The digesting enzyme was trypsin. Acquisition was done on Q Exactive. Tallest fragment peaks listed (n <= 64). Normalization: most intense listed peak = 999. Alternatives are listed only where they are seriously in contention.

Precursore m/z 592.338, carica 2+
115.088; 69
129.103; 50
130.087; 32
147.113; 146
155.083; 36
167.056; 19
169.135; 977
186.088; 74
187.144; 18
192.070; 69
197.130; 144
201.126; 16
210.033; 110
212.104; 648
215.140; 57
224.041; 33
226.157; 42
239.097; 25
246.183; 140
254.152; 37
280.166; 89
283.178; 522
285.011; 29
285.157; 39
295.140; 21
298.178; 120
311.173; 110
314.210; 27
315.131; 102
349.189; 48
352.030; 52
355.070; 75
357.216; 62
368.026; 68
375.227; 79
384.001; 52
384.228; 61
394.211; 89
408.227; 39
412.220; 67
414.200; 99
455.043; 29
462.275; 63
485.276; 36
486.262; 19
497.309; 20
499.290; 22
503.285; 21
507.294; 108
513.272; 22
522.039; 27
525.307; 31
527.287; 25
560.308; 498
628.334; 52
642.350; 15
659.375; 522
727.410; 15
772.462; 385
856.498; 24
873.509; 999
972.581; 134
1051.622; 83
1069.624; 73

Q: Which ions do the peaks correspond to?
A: y8 (873.509) | internal PV-CO (169.135) | b3 (212.104) | y6 (659.375) | a4 (283.178) | y5 (560.308) | y7 (772.462) | y1 (147.113) | internal PV (197.130) | y2 (246.183) | y9 (972.581) | internal PVT (298.178) | b4 (311.173) | b6-H2O (507.294) | internal GQE (315.131) | internal VGQE (414.200) | b5-H2O (394.211) | internal PVT-H2O (280.166) | y10-H2O (1051.622) | y3 (375.227) | internal GQ (186.088) | y10 (1069.624) | b5 (412.220) | y3-H2O (357.216) | a5 (384.228) | internal TL (215.140) | y1-H2O (129.103) | internal VGQ (285.157) | internal GPV (254.152) | internal GP (155.083) | y4-H2O (485.276) | y1-NH3 (130.087) | b6 (525.307) | internal VTL (314.210) | y4 (503.285) | a6 (497.309) | y4-NH3 (486.262) | internal TL-CO (187.144) | internal VT (201.126) | y6-NH3 (642.350)

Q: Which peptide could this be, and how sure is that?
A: GGPVTLVGQEVK [99%]

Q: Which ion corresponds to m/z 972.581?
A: The peak at m/z 972.581 is assigned to y9, which represents the last 9 residues (VTLVGQEVK), charge 1+.